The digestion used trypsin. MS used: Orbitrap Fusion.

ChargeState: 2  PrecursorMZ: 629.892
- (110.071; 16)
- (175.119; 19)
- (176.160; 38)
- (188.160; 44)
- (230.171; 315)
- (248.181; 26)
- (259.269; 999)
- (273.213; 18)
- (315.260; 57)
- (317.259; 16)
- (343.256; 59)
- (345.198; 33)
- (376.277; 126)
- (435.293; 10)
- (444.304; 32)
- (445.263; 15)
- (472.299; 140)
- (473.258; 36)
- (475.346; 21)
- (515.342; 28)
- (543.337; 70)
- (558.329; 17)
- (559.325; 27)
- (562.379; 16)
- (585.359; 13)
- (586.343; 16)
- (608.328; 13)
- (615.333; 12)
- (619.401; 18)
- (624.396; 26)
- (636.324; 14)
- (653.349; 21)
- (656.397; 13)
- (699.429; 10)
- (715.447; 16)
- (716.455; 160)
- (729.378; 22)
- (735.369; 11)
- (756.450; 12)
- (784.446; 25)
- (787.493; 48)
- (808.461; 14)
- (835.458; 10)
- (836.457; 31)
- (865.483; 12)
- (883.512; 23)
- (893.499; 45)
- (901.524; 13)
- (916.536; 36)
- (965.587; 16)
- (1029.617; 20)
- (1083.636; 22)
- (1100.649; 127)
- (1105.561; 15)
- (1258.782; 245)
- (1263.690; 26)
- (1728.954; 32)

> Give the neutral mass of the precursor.
Multiplying (m/z − 1.00728) by 2 gives a neutral mass of 1257.769 Da.

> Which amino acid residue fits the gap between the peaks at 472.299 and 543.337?
The step is 71.038; alanine (A) has residue mass 71.037 and matches it.

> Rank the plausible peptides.
[+229.1629]-LEAPGSVK[+229.1629] 0.99

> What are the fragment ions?
230.171 = whole tag | 1258.782 = p | 716.455 = y5 | 472.299 = b2 | 376.277 = y1 | 543.337 = b3 | 343.256 = b1 | 315.260 = a1 | 787.493 = y6 | 916.536 = y7 | 444.304 = a2 | 515.342 = a3 | 784.446 = b6 | 883.512 = b7 | 475.346 = y2 | 619.401 = y4 | 562.379 = y3 | 756.450 = a6 | 699.429 = y5-NH3

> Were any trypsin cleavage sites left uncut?
It has none.

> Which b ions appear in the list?
b1, b2, b3, b6 and b7.

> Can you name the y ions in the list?
y1, y2, y3, y4, y5, y6 and y7.

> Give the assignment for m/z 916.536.
You are looking at y7 at m/z 916.536, which corresponds to the last 7 residues (EAPGSVK), charge 1+.